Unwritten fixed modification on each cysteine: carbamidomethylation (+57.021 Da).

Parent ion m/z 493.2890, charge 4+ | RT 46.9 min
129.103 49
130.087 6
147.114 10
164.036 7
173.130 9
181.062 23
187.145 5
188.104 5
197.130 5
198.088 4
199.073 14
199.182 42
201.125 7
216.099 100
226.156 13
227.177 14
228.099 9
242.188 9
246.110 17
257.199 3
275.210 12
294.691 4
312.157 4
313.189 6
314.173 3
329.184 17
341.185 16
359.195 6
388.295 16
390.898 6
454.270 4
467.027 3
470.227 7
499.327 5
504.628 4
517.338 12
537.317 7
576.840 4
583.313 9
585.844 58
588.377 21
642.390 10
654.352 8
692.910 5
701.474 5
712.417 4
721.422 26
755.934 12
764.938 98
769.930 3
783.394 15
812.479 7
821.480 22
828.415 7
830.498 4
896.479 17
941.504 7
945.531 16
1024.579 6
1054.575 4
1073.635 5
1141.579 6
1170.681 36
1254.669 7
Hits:
* SQILSGTLPKDELAELKK	99%
PTMs: none; Monoisotopic mass: 1969.1096 Da; Error: +8.8 ppm; Cleavages seen: 15 of 17; From protein: Dedicator of cytokinesis protein 5 (DOCK5, Q9H7D0); Taxon: Homo sapiens; Measured neutral mass: 1969.127 Da; Residues the ladder does not order: S1-Q2, E12-L13
Fragment assignments: 129.10 = y1-H2O+; 130.09 = y1-NH3+; 147.11 = y1+; 173.13 = LS-CO internal; 188.10 = a2+; 198.09 = b2-H2O+; 199.07 = b2-NH3+; 199.18 = IL-CO internal; 201.13 = LS internal; 216.10 = b2+; 226.16 = PK internal; 227.18 = IL internal; 228.10 = SGT-H2O internal; 242.19 = LK internal; 246.11 = SGT internal; 257.20 = y2-H2O+; 275.21 = y2+; 294.69 = y5++; 312.16 = b3-NH3+; 314.17 = ELA internal; 329.18 = b3+; 341.19 = PKD internal; 359.20 = LSGT internal; 388.30 = y3+; 390.90 = y10+++; 454.27 = LPKD internal; 470.23 = PKDE internal; 499.33 = y4-H2O+; 517.34 = y4+; 537.32 = y9++; 576.84 = y10-H2O++; 583.31 = PKDEL internal; 585.84 = y10++; 588.38 = y5+; 642.39 = y11++; 654.35 = PKDELA internal; 692.91 = y12++; 712.42 = y13-H2O++; 721.42 = y13++; 755.93 = y14-H2O++; 764.94 = y14++; 821.48 = y15++; 830.50 = y7+; 945.53 = y8+; 1073.64 = y9+; 1170.68 = y10+

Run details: The biological material was derived from Homo sapiens. Digestion: trypsin. Fragmentation | HCD.